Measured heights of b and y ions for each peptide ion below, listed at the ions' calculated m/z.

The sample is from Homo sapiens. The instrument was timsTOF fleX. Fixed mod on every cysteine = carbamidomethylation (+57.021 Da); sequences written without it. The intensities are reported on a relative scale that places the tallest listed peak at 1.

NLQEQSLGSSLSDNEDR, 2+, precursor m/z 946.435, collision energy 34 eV
[356.193] 0.81 b3+
[485.235] 1.00 b4+
[613.294] 0.76 b5+
[648.258] 0.61 y5+
[700.326] 0.73 b6+
[735.290] 0.54 y6+
[813.410] 0.47 b7+
[935.406] 0.34 y8+
[1079.460] 0.09 y10+
[1244.612] 0.09 b12+
[1279.576] 0.21 y12+
[1407.635] 0.64 y13+

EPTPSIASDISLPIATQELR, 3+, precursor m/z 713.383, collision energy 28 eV
[464.267] 1.00 y8++
[520.809] 0.87 y9++
[646.352] 0.38 y5+
[717.389] 0.55 y6+
[927.526] 0.32 y8+
[1098.531] 0.47 b11+
[1211.615] 0.42 b12+

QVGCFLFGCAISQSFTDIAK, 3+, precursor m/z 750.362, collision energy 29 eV
[218.150] 0.26 y2+
[228.134] 0.33 b2+
[331.234] 0.39 y3+
[445.186] 0.21 b4+
[446.261] 0.17 y4+
[498.753] 0.37 y9++
[547.309] 0.20 y5+
[555.295] 0.44 y10++
[590.814] 0.30 y11++
[592.255] 0.27 b5+
[670.829] 0.38 y12++
[694.377] 0.12 y6+
[699.340] 0.37 y13++
[705.339] 0.47 b6+
[772.874] 0.44 y14++
[781.409] 0.24 y7+
[829.416] 0.23 y15++
[852.407] 0.41 b7+
[909.429] 0.26 b8+
[909.468] 0.59 y8+
[996.500] 1.00 y9+
[1069.459] 0.12 b9+
[1109.584] 0.28 y10+
[1140.496] 0.33 b10+
[1253.581] 0.38 b11+
[1340.613] 0.08 b12+
[1397.673] 0.19 y13+

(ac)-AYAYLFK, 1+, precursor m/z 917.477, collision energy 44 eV
[277.118] 0.40 b2+
[294.181] 0.34 y2+
[348.155] 1.00 b3+
[407.265] 0.26 y3+
[511.219] 0.52 b4+
[570.329] 0.40 y4+
[624.303] 0.70 b5+
[771.371] 0.41 b6+
[804.429] 0.34 y6+

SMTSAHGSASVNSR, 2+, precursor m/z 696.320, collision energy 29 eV
[615.255] 0.53 b6+
[720.363] 0.18 y7+
[777.385] 1.00 y8+
[830.346] 0.18 b9+
[914.444] 0.78 y9+

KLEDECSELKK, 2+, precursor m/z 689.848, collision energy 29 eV
[388.292] 1.00 y3+
[517.334] 0.48 y4+
[604.366] 0.60 y5+
[775.329] 0.44 b6+
[991.404] 0.68 b8+
[1008.467] 0.74 y8+
[1104.488] 0.69 b9+
[1137.509] 0.25 y9+
[1250.593] 0.49 y10+

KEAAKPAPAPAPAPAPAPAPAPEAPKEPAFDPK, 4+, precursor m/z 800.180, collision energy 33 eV
[244.166] 0.30 y2+
[329.182] 0.18 b3+
[348.706] 0.18 b7++
[359.193] 0.18 y3+
[400.219] 0.20 b4+
[432.751] 0.26 b9++
[481.277] 0.24 b10++
[506.261] 0.18 y4+
[514.774] 0.16 y9++
[516.795] 0.55 b11++
[528.314] 0.24 b5+
[565.322] 0.33 b12++
[600.840] 0.57 b13++
[625.367] 0.13 b6+
[649.367] 0.22 b14++
[663.340] 0.22 y12++
[674.351] 0.14 y6+
[684.885] 0.62 b15++
[696.404] 0.22 b7+
[733.412] 0.23 b16++
[747.385] 0.17 y14++
[768.930] 0.28 b17++
[782.904] 0.24 y15++
[793.457] 0.14 b8+
[803.393] 0.08 y7+
[831.430] 0.44 y16++
[852.975] 0.15 b19++
[864.494] 0.28 b9+
[866.949] 0.08 y17++
[901.502] 0.14 b20++
[915.475] 0.46 y18++
[937.020] 0.23 b21++
[950.994] 0.25 y19++
[961.547] 0.09 b10+
[985.547] 0.18 b22++
[999.520] 1.00 y20++
[1028.541] 0.02 y9+
[1032.584] 0.43 b11+
[1035.039] 0.38 y21++
[1050.068] 0.13 b23++
[1083.565] 0.25 y22++
[1085.586] 0.18 b24++
[1099.578] 0.12 y10+
[1167.610] 0.24 y24++
[1200.674] 0.48 b13+
[1228.621] 0.12 y11+
[1325.674] 0.14 y12+
[1368.763] 0.13 b15+
[1493.763] 0.06 y14+

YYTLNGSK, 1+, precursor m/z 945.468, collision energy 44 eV
[291.166] 0.26 y3+
[405.209] 0.65 y4+
[619.341] 0.70 y6+
[655.309] 0.53 b5+
[712.330] 0.72 b6+
[782.404] 0.58 y7+
[799.362] 1.00 b7+

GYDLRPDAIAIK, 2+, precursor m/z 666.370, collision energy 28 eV
[449.203] 0.61 b4+
[515.355] 0.16 y5+
[727.435] 0.51 y7+
[817.384] 0.33 b7+
[883.536] 0.33 y8+
[888.421] 0.84 b8+
[1001.505] 0.40 b9+
[1072.542] 1.00 b10+

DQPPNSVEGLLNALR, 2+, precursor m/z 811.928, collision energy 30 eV
[359.240] 0.72 y3+
[473.283] 0.88 y4+
[586.367] 0.54 y5+
[756.473] 1.00 y7+
[885.515] 0.31 y8+
[1037.490] 0.91 b10+

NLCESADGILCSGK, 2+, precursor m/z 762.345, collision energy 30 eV
[291.166] 0.77 y3+
[388.165] 0.58 b3+
[451.197] 0.81 y4+
[517.208] 0.80 b4+
[564.281] 0.73 y5+
[604.240] 0.58 b5+
[675.277] 0.10 b6+
[677.365] 0.40 y6+
[734.387] 0.43 y7+
[790.304] 0.50 b7+
[847.325] 0.31 b8+
[849.413] 1.00 y8+
[920.451] 0.60 y9+
[960.409] 0.21 b9+
[1007.483] 0.53 y10+
[1073.493] 0.40 b10+
[1136.525] 0.08 y11+
[1233.524] 0.40 b11+
[1296.556] 0.65 y12+

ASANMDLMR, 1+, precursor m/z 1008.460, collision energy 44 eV
[419.243] 1.00 y3+
[534.270] 0.81 y4+
[703.308] 0.16 b7+
[834.348] 0.45 b8+
[850.391] 0.89 y7+

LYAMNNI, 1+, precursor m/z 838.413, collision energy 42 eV
[277.155] 0.50 b2+
[348.192] 0.74 b3+
[360.188] 0.46 y3+
[479.232] 0.31 b4+
[491.228] 1.00 y4+
[562.265] 0.82 y5+
[593.275] 0.52 b5+
[707.318] 0.43 b6+
[725.329] 0.28 y6+

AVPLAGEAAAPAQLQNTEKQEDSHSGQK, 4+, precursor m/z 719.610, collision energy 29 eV
[379.675] 0.58 y7++
[381.250] 0.54 b4+
[419.225] 0.36 y4+
[452.287] 0.44 b5+
[508.226] 0.34 y9++
[638.351] 0.39 b7+
[643.316] 0.25 y6+
[687.318] 0.77 y12++
[709.388] 0.30 b8+
[744.340] 0.28 y13++
[758.343] 0.37 y7+
[780.425] 0.28 b9+
[808.369] 1.00 y14++
[851.462] 0.27 b10+
[864.911] 0.51 y15++
[887.385] 0.25 y8+
[928.940] 0.25 y16++
[964.459] 0.42 y17++
[1012.985] 1.00 y18++
[1048.504] 0.53 y19++
[1084.022] 0.54 y20++
[1143.539] 0.53 y10+
[1212.573] 0.39 y23++
[1248.091] 0.63 y24++
[1304.634] 0.23 y25++